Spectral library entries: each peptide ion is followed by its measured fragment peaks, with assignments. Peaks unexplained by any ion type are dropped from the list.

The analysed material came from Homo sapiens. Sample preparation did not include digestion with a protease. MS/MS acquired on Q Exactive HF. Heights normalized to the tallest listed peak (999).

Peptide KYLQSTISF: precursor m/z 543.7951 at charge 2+
84.0452	22	immonium Q-NH3
84.0816	258	immonium K-NH3
86.0972	479	immonium L/I
101.0716	40	immonium Q
120.0814	645	immonium F
136.0762	30	immonium Y
166.0869	999	y1+
201.1243	48	int IS
235.1084	70	y2-H2O+
242.1505	38	int LQ
249.1606	31	int YL-CO
253.1191	832	y2+
277.1550	52	int YL
284.1615	61	int STI-H2O
302.1740	24	int STI
387.2402	42	b3-H2O+
405.2508	38	b3+
430.2327	34	int LQST
602.3318	43	b5-H2O+
620.3444	44	b5+
703.3753	146	b6-H2O+
721.3889	156	b6+
806.4760	41	a7+
816.4593	110	b7-H2O+
834.4735	223	b7+
Posterior probability: 99%

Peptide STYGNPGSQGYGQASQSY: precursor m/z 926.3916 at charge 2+
136.0761	486	immonium Y
182.0817	236	y1+
186.0880	77	int QG
216.0986	271	int SQ
251.1026	63	y2-H2O+
269.1131	258	y2+
303.1309	86	int SQS
334.1402	182	b3-H2O+
335.1363	331	int YGN
370.1729	89	int PGSQ
374.1688	74	int ASQS
379.1631	139	y3-H2O+
397.1732	131	y3+
409.1744	93	b4+
466.1934	83	y4-H2O+
484.2053	121	y4+
505.2048	157	b5-H2O+
506.1918	128	b5-NH3+
523.2175	354	b5+
722.3105	69	y7-H2O+
740.3221	149	y7+
874.3633	69	b9-H2O+
892.3828	100	b9+
960.4078	163	y9+
1112.4652	195	b11+
1297.5428	120	b13+
1311.5583	67	y13-H2O+
1312.5590	199	y13-NH3+
1329.5730	999	y13+
1368.5791	168	b14+
Posterior probability: 99%

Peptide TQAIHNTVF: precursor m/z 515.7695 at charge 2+
72.0815	999	immonium V
74.0607	533	a1+
84.0449	128	immonium Q-NH3
86.0970	231	immonium L/I
101.0714	90	immonium Q
110.0719	167	immonium H
166.0863	722	y1+
230.1134	451	b2+
301.1494	98	b3+
322.1882	136	int AIH
665.3394	137	b6+
766.3823	212	b7+
Posterior probability: 95%

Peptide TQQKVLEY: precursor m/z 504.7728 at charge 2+
72.0816	251	immonium V
74.0607	726	a1+
84.0448	175	immonium E-H2O
84.0813	325	immonium K-NH3
86.0971	882	immonium L/I
101.0714	154	immonium Q
102.0555	193	immonium E
136.0759	481	immonium Y
182.0814	999	y1+
212.1032	100	b2-H2O+
215.1389	108	int LE-CO
230.1138	620	b2+
243.1337	97	int LE
257.1599	90	int QK
293.1131	659	y2-H2O+
356.2292	196	int QKV
358.1717	93	b3+
469.3135	69	int QKVL
486.2684	67	b4+
567.3259	75	b5-H2O+
585.3351	235	b5+
651.3726	89	y5+
698.4193	160	b6+
761.4153	75	y6-H2O+
762.3985	87	y6-NH3+
779.4285	124	y6+
Posterior probability: 99%